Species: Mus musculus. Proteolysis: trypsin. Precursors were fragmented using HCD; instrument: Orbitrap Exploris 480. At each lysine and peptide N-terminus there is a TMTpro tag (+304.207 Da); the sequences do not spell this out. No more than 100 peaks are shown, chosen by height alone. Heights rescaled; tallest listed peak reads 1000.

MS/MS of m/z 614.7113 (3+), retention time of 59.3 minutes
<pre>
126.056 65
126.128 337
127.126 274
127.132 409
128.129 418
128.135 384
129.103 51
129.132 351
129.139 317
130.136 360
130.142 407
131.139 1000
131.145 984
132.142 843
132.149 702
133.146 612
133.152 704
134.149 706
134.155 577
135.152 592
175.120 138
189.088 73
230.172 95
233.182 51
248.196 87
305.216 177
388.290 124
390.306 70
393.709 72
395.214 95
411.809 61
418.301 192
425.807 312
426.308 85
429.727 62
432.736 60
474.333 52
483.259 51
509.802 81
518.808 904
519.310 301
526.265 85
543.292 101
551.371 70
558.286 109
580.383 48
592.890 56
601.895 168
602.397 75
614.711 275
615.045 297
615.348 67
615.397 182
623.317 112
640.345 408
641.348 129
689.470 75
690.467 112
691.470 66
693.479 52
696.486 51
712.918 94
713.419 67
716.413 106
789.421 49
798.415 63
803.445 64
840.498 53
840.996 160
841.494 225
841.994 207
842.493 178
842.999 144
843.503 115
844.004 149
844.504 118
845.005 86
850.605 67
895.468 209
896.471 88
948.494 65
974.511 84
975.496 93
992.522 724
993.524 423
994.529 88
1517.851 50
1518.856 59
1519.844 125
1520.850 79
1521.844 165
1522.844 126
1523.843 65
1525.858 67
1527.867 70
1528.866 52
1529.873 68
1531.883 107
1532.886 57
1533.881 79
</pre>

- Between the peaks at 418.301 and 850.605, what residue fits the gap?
  That is a gap of 432.304, so it matches lysine (K) with a TMTpro tag (residue mass 432.302).

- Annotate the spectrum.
  175.120: y1
543.292: y5
640.345: y6
798.415: y8
895.468: y9
992.522: y10
712.918: y11++
418.301: b1
850.605: b2
425.807: b2++
474.333: b3++
551.371: b5++
601.895: b6++
526.265: y5-NH3
623.317: y6-NH3
974.511: y10-H2O
975.496: y10-NH3
592.890: b6-H2O++
390.306: a1
614.711: p+++
305.216: cleaved tag
126.128: reporter
127.126: reporter
127.132: reporter
128.129: reporter
128.135: reporter
129.132: reporter
129.139: reporter
130.136: reporter
130.142: reporter
131.139: reporter
131.145: reporter
132.142: reporter
132.149: reporter
133.146: reporter
133.152: reporter
134.149: reporter
134.155: reporter
135.152: reporter
426.308: b2++ iso1
602.397: b6++ iso1
615.045: p+++ iso1
641.348: y6 iso1
713.419: y11++ iso1
896.471: y9 iso1
993.524: y10 iso1
994.529: y10 iso2

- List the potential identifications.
  - LKPPGTPPPSSR - 99%

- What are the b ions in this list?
  b1, b2, b3, b5 and b6.

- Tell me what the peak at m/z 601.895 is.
  The ion at m/z 601.895 is b6++, corresponding to the first 6 residues (LKPPGT), charge 2+.